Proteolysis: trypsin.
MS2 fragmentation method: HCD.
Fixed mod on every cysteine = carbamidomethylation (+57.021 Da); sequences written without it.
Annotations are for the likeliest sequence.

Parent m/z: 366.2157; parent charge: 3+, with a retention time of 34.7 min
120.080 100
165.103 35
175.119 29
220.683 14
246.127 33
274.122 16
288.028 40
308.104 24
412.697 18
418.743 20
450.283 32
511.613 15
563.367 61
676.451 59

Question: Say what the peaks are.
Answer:
120.080: imm. F
175.119: y1+
246.127: internal CI-CO
274.122: internal CI
308.104: internal FC
418.743: y6++
450.283: y3+
563.367: y4+
676.451: y5+

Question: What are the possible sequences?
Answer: IFCIIFKR (confidence 99%)